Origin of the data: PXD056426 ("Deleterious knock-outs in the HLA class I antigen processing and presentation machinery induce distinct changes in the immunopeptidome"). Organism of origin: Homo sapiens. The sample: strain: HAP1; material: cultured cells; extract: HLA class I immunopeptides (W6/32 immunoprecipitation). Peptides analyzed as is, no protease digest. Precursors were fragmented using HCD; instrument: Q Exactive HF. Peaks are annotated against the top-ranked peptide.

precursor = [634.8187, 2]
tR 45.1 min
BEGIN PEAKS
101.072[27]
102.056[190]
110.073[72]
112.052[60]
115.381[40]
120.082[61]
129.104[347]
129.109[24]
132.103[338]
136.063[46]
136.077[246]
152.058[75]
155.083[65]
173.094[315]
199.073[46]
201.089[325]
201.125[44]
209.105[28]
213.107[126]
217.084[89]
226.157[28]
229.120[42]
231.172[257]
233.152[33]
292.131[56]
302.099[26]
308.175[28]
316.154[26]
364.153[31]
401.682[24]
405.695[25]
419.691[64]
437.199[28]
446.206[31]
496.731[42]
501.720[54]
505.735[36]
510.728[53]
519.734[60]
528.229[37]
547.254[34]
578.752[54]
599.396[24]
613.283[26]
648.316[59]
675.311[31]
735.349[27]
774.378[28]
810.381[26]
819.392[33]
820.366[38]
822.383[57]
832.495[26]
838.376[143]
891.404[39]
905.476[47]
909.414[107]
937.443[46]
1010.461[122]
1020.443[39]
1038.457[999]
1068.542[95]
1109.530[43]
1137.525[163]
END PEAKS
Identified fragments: y1 +L 132.103; y2 +V 231.172; y8 905.476; y9 +Y 1068.542; b2 +AE 201.089; b3 +Y 364.153; b5 +QR 648.316; b6 +S 735.349; b7 +S 822.383; b8 +S 909.414; b9 +E 1038.457; b9^2 519.734; b10 +V 1137.525; b8-18 891.404; b8-18^2 446.206; b9-18 1020.443; b9-18^2 510.728; a2 173.094; a9 1010.461; a10 1109.530; internal SE-18 199.073; internal EV-28 201.125; internal SE 217.084; internal EV 229.120; internal YQ 292.131; internal SEV 316.154; Imm-Q 101.072; Imm-E 102.056; Imm-Y 136.077
Candidate: AEYQRSSSEVL
Certainty: 99%
Lower-ranked matches: none
Modifications: none
Theoretical neutral mass: 1267.6044 Da
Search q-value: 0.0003
Organism: Homo sapiens
Measured neutral mass: 1267.623 Da